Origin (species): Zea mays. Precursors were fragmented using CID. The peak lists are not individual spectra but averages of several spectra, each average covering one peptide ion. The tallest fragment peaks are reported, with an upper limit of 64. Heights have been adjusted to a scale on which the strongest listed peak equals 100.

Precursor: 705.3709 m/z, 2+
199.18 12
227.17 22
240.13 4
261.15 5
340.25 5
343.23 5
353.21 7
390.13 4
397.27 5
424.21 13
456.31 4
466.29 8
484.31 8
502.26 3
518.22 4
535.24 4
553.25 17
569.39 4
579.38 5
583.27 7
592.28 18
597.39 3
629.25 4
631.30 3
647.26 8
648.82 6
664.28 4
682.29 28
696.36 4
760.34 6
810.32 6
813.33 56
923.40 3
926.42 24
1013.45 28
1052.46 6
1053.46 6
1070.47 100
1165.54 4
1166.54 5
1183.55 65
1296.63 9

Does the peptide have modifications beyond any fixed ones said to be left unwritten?
Modifications to report: none.

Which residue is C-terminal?
K, that is, lysine.

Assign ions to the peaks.
ion	m/z
y9	1070.47
y10	1183.55
y6	813.33
y8	1013.45
y5	682.29
y7	926.42
b2	227.17
y10^2	592.28
y4	553.25
y3	424.21
a2	199.18
y11	1296.63
b5-H2O	466.29
b5	484.31
y10-H2O^2	583.27
y9-H2O iso1	1053.46
y11^2	648.82
y9-H2O	1052.46
y10-H2O iso1	1166.54
b6-H2O	579.38
b3	340.25
y2	261.15
b4	397.27
y10-H2O	1165.54
internal MEE	390.13
a5	456.31
y5-H2O	664.28
precursor-H2O^2	696.36
a6	569.39
y4-H2O	535.24
b6	597.39

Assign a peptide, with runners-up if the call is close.
- ILIGSIMEEYNK - 99%

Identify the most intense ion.
m/z 1070.47 = y9; the last 9 residues (GSIMEEYNK), charge 1+.

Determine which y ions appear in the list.
y2, y3, y4, y5, y6, y7, y8, y9, y10 and y11.